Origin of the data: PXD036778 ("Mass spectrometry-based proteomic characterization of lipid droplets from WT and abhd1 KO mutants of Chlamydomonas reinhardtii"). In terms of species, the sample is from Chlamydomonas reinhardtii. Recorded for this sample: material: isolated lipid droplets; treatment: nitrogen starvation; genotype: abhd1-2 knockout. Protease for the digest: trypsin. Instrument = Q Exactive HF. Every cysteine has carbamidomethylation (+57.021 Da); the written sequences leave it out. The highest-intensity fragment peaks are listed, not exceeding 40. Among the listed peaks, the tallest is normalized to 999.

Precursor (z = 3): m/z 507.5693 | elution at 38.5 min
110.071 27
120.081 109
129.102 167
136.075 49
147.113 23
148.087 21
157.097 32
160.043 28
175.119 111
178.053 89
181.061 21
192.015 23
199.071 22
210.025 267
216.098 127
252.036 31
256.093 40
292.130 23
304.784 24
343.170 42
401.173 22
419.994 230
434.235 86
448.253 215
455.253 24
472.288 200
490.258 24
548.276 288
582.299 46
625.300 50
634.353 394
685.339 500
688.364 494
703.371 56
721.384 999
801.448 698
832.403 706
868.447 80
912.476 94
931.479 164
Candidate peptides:
1. GVDSACVFHNASTR (very strong, 99%)
PTMs: only the fixed ones | Formula: C62H97N21O22S | Monoisotopic mass: 1519.6838 Da | Explained intensity: 34% | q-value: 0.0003 | From protein: glutamate-5-semialdehyde dehydrogenase (CHLRE_03g146527v5, A0A2K3DVH9) | Residues: 559-572 | Protein's organism: Chlamydomonas reinhardtii | Residues the ladder does not order: G1-V2, S4-C6, A11-T13
Explained peaks:
110.071: Imm-H
120.081: Imm-F
129.102: a2+
157.097: b2+
175.119: y1+
343.170: y6++
434.235: y4+
548.276: y5+
625.300: y11++
685.339: y6+
832.403: y7+
931.479: y8+